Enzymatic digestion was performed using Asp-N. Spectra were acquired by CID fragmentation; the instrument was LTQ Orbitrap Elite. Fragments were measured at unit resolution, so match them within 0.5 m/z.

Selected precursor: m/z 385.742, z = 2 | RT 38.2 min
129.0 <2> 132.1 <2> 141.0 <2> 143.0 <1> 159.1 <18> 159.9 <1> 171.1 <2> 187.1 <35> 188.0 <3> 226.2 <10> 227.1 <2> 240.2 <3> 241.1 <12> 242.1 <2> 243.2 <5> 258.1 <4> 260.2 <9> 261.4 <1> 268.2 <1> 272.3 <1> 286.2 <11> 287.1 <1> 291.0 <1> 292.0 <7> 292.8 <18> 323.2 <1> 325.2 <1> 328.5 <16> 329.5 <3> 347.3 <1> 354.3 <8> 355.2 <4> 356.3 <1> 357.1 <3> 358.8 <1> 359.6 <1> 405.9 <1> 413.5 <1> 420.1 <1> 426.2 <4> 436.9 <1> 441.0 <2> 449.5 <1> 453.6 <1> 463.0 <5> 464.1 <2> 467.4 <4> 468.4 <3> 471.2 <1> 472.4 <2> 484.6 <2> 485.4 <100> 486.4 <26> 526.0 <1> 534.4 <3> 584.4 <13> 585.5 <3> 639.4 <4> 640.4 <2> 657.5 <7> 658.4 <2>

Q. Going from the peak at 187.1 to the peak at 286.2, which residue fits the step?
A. The gap equals 99.1 and corresponds to valine (V), which has a residue mass of 99.1.

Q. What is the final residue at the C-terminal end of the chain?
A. Residue: leucine or isoleucine (L/I).

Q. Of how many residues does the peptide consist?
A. 7 residues in total.

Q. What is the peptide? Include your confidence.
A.
  DAVPKKL: 0.99

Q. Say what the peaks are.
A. 159.1 -> a2; 187.1 -> b2; 258.1 -> a3; 260.2 -> y2; 286.2 -> b3; 292.8 -> y5++; 328.5 -> y6++; 467.4 -> y4-H2O; 485.4 -> y4; 486.4 -> y4 M+1; 584.4 -> y5; 585.5 -> y5 M+1; 639.4 -> b6; 640.4 -> b6 M+1

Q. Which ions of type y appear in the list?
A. y2, y4, y5 and y6.

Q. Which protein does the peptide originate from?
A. Transaldolase (tal1, O42700), residues 256 to 262.

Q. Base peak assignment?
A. m/z 485.4 represents y4, namely the last 4 residues (PKKL), charge 1+.

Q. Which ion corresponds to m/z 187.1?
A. The peak at m/z 187.1 is b2: the first 2 residues (DA), charge 1+.